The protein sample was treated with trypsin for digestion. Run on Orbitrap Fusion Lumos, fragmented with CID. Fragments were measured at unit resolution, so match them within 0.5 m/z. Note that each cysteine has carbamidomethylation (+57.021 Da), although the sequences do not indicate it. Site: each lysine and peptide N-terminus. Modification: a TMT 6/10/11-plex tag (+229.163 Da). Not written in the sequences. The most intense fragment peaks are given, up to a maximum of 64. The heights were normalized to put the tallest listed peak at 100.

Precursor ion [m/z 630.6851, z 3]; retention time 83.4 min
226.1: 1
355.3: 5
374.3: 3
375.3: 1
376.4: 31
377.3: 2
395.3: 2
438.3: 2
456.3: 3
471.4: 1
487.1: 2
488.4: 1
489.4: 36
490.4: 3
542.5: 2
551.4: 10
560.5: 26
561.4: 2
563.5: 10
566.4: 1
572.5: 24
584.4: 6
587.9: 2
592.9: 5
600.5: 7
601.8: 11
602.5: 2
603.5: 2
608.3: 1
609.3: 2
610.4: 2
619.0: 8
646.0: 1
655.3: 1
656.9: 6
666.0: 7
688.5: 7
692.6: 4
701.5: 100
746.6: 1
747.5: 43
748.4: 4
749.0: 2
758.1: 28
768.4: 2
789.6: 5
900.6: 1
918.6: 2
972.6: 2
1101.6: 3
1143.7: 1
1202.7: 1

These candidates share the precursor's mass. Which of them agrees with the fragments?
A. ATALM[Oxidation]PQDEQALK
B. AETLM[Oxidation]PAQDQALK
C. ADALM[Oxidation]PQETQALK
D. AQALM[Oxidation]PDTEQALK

ADALM[Oxidation]PQETQALK, choice C. A count of matched b and y ions gives 5 for A, 5 for B, 16 for C and 7 for D.

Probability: 99%
Explained peaks: b_5++ (374.3); y_1 (376.4); y_1 iso1 (377.3); b_7++ (487.1); y_2 (489.4); y_2 iso1 (490.4); b_8++ (551.4); y_3 (560.5); y_3 iso1 (561.4); y_8-H2O++ (563.5); y_8++ (572.5); b_9-H2O++ (592.9); b_4 (600.5); b_9++ (601.8); b_10-H2O++ (656.9); b_10++ (666.0); y_4 (688.5); b_11-H2O++ (692.6); b_11++ (701.5); b_5 (747.5); b_5 iso1 (748.4); b_12++ (758.1); y_5 (789.6); y_6 (918.6); b_7 (972.6); b_8 (1101.6); y_8 (1143.7); b_9 (1202.7)